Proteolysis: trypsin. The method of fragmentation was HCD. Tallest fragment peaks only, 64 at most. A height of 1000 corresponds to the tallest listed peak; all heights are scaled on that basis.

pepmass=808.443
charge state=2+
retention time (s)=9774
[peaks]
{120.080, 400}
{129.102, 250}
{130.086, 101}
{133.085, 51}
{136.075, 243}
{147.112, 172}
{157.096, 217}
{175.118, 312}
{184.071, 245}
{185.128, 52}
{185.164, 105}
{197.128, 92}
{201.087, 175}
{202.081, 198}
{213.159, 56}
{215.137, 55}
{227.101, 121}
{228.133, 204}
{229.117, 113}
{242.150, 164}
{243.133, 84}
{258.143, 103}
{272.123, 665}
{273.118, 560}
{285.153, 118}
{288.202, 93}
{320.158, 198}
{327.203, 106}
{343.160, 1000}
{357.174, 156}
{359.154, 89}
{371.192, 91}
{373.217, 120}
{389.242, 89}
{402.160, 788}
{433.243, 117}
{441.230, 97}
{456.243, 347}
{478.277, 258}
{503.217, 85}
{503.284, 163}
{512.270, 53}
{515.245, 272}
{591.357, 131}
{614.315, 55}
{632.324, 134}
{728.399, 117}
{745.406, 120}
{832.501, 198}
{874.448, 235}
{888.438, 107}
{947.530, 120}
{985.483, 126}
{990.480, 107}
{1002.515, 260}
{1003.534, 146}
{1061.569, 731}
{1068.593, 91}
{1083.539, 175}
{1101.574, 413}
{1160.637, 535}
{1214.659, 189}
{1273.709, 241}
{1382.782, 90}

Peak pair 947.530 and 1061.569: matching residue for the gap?
Peak-to-peak difference 114.039; matches asparagine (N), residue mass 114.043.

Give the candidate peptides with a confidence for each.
{"[Carbamyl]-DLALVNDQLLGFVR": "very high"}

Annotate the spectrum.
b3 343.160, y9 1061.569, b2 272.123, y10 1160.637, imm. F 120.080, b4 456.243, y1 175.118, y4 478.277, y7 832.501, int(DQL) 357.174, y5 591.357, y8 947.530, int(LVN) 327.203

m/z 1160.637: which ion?
The peak at m/z 1160.637 comes from y10, that is, the last 10 residues (VNDQLLGFVR), charge 1+.

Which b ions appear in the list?
b2, b3 and b4.

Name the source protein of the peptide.
Sister chromatid cohesion protein PDS5 homolog A (PDS5A, Q29RF7), residues 391 to 404.